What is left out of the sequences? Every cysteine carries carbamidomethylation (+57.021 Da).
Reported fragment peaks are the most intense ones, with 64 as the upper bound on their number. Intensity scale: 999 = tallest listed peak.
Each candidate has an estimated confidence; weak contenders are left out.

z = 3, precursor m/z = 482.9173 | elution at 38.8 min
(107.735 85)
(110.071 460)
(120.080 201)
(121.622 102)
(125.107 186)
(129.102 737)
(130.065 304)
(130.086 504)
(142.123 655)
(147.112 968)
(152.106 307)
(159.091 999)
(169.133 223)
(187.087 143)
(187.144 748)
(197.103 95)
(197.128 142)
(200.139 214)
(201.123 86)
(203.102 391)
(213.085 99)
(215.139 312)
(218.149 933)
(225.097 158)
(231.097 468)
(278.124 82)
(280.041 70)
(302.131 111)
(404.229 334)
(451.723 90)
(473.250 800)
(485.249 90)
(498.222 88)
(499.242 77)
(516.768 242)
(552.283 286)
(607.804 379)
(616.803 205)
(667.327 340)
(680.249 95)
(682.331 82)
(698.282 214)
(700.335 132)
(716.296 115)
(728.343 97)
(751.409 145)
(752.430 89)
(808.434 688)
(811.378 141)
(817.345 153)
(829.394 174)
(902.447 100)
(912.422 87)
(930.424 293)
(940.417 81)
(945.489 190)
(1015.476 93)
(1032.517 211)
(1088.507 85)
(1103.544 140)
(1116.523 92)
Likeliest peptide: LTEASHGSFLWAK - very high, 99%
PTMs: none
Chemical formula: C67H99N17O19
Monoisotopic mass: 1445.7303 Da
Mass error: -0.2 ppm
Backbone bonds with an ion: 11 of 12
Taxon: Aspergillus brasiliensis
Peak annotations:
- imm(H), 110.071
- imm(F), 120.080
- y1-18, 129.102
- y1-17, 130.086
- y1, 147.112
- imm(W), 159.091
- a2, 187.144
- int SH-28, 197.103
- b2-18, 197.128
- y2-18, 200.139
- y2-17, 201.123
- int TE-28, 203.102
- int TE-18, 213.085
- b2, 215.139
- y2, 218.149
- int SH, 225.097
- int TE, 231.097
- int TEA, 302.131
- y3, 404.229
- y8(2+), 473.250
- y9(2+), 516.768
- y10(2+), 552.283
- y11-18(2+), 607.804
- y11(2+), 616.803
- y12(2+), 667.327
- y6, 751.409
- y7, 808.434
- b9-18, 912.422
- b9, 930.424
- y8, 945.489
- y9, 1032.517
- y10, 1103.544

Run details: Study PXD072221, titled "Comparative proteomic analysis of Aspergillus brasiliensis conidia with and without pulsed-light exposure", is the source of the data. The sample under study is from Aspergillus brasiliensis CBS 101740. The sample: strain: CBS 101740; material: conidia; treatment: pulsed light; dose: 1.24 J/cm2. Protease used: trypsin. Spectra from Q Exactive HF.